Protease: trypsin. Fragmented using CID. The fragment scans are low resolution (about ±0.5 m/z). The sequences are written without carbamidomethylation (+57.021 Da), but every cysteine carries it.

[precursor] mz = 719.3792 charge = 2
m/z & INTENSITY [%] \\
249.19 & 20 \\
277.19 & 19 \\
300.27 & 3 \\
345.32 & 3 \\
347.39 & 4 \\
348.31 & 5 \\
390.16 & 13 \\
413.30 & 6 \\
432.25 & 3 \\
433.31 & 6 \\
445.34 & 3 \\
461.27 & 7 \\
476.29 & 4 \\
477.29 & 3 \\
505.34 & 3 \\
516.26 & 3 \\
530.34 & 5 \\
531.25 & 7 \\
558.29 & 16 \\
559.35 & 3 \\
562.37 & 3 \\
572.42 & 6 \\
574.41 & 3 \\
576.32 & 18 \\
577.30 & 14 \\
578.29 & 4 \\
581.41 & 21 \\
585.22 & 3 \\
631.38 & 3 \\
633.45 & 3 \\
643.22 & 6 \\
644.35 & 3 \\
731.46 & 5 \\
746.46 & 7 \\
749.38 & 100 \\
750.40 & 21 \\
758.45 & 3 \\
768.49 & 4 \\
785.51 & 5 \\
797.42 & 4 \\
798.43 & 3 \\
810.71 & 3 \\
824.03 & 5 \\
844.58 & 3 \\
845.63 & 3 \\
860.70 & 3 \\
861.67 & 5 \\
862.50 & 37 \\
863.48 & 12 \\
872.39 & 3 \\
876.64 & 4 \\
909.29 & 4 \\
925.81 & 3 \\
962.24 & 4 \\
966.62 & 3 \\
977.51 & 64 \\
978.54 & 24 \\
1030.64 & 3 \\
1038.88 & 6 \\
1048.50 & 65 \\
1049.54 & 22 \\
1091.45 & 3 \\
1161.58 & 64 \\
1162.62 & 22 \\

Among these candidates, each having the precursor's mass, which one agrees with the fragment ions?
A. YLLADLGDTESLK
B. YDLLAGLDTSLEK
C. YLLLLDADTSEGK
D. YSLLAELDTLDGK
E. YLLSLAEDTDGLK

Pick A, YLLADLGDTESLK. Counting the matched b and y ions gives 17 for A, 11 for B, 6 for C, 3 for D and 7 for E.

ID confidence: 0.99
What each peak is:
a2	249.19
b2	277.19
y3	347.39
b3	390.16
a4	433.31
b4	461.27
y4	476.29
b5-H2O	558.29
b5	576.32
y5	577.30
y5 isotope	578.29
y11(2+)	581.41
y7-H2O	731.46
b7	746.46
y7	749.38
y7 isotope	750.40
y8	862.50
y8 isotope	863.48
y9	977.51
y9 isotope	978.54
y10	1048.50
y10 isotope	1049.54
b10	1091.45
y11	1161.58
y11 isotope	1162.62